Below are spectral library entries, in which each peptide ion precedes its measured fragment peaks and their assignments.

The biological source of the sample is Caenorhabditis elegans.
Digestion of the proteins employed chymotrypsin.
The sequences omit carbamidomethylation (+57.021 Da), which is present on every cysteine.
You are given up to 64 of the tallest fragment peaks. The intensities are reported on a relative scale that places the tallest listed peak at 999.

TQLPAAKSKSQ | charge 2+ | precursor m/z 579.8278
119.082 112
129.102 72
130.050 13 y1-NH3
141.102 23 int PA-CO
147.076 34 y1
169.097 43 int PA
180.113 12
186.088 24
195.077 110
200.140 53 int AK
202.119 52 a2
211.145 12 int LP
212.103 37 b2-H2O
214.155 13
216.134 40 int KS
217.082 15 y2-NH3
230.114 999 b2
234.109 43 y2
240.135 87 int PAA
271.177 14 int AAK
298.177 10
325.188 14 b3-H2O
343.198 107 b3
344.230 28 int KSK
353.219 15 int LPAA
362.204 41 y3
368.230 102 int PAAK
415.267 19 int AKSK
419.241 28
437.251 13
449.236 106 y4
481.314 26
486.304 14
568.346 18
577.331 84 y5
583.357 129 int PAAKSK
634.368 37
648.369 104 y6
652.379 13
670.390 73
696.442 30
719.406 108 y7
783.473 14
798.449 59 y8-H2O
816.459 908 y8
897.443 15
909.517 85
911.531 11 y9-H2O
929.543 162 y9
1030.481 29
Assignment confidence: 99%

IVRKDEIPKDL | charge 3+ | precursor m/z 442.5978
120.081 28
129.102 569
132.102 80 y1
136.076 202
165.055 129
166.086 29
173.092 30
182.081 144
185.165 152 a2
197.129 34
201.087 46
201.124 99
212.092 41
213.160 31 b2
226.119 44
226.155 679
229.119 28 y2-H2O
229.155 30
244.129 42
247.129 92 y2
262.140 31
272.124 53
297.690 47 b5-H2O 2+
323.172 44
341.183 263 int PKD
359.193 132
369.262 33 b3
375.225 144 y3
384.273 48 int VRK
400.230 36 int RKD
426.272 38
454.267 39 y4-H2O
472.278 470 y4
497.357 66 b4
499.300 122 int VRKD
511.263 35
529.274 72 int RKDE
594.372 31 b5-H2O
600.347 31
609.392 35
610.332 71
612.384 386 b5
614.363 41
628.343 290
642.358 123
680.446 67
695.421 31
709.437 41
713.432 417 a6
723.416 87 b6-H2O
741.427 999 b6
808.506 41
810.487 97
826.516 662 a7
838.481 124
854.511 267 b7
923.569 96
966.576 41
1063.592 112
1081.602 87
1099.612 30
1166.693 33
1176.675 51 b10-H2O
1212.698 77 y10
Assignment confidence: 99%

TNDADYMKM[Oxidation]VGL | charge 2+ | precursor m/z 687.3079
129.066 314
129.102 536
132.102 231 y1
136.076 362 Y immonium
143.118 241
171.076 235
173.128 140
181.061 142
183.149 129
189.123 412 y2
199.071 233 b2-NH3
216.098 892 b2
217.137 151
219.116 192 int M[Oxidation]V-CO
230.077 274 int ND
247.111 278 int M[Oxidation]V
260.143 314 int MK
279.098 202 int DY
296.088 132
301.114 128 int NDA
304.133 172 int M[Oxidation]VG
313.115 200 b3-H2O
314.099 495 b3-NH3
331.125 999 b3
339.130 170
350.135 199 int ADY
357.141 447
375.206 193 int KM[Oxidation]V
385.136 156 b4-NH3
407.179 131 int MKM[Oxidation]
432.228 143 int KM[Oxidation]VG
435.228 186 y4
465.163 245 int DADY
482.153 180
499.325 455 y5-CH4SO
500.164 225 b5-NH3
506.246 210 int MKM[Oxidation]V
517.190 193 b5
563.323 525 y5
570.243 135 int YMKM[Oxidation]
596.203 142
621.271 129
630.366 169 y6-CH4SO
662.242 132 b6-H2O
669.312 185
680.254 160 b6
685.270 151
694.364 330 y6
720.340 127
756.311 126
784.338 165
793.428 168 y7-CH4SO
807.336 164
811.295 186 b7
855.375 148
857.426 214 y7
871.333 195
908.457 185 y8-CH4SO
939.388 138 b8
963.422 225
972.456 193 y8
1022.427 191 b9-CH4SO
1086.424 167 b9
1094.516 131 y10-CH4SO
Assignment confidence: 99%

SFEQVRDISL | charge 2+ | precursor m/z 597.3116
120.081 164 F immonium
129.102 54
132.102 98 y1
157.097 17
162.091 36
173.129 76
177.102 48
201.123 56 y2-H2O
205.097 28
207.113 999 a2
209.092 33
214.119 44
219.134 196 y2
220.061 32
229.119 19 int DI
235.108 211 b2
237.087 140
240.098 40 int EQ-H2O
249.124 20 int FE-CO
258.109 54 int EQ
277.119 18 int FE
333.193 22
346.140 17 b3-H2O
364.151 43 b3
371.204 21 int VRD
381.177 22
384.155 28
388.191 23
441.178 36
472.252 18 int RDIS
474.252 29
492.208 22 b4
499.262 37 int QVRD
513.278 24 int EQVR
584.352 31
586.321 19 y5-NH3
589.328 17
593.269 19
603.347 154 y5
610.295 51
628.306 94
645.337 19
699.376 28
702.415 166 y6
713.395 58
723.380 17
741.391 34
747.378 29 b6
775.373 19
790.423 56
810.411 46
812.463 35 y7-H2O
828.423 79
830.474 283 y7
846.432 42
862.405 392 b7
924.480 30
941.505 93 y8-H2O
947.494 127 a8
959.516 559 y8
975.491 79 b8
1034.528 31 a9
1044.512 54 b9-H2O
1062.521 71 b9
Assignment confidence: 99%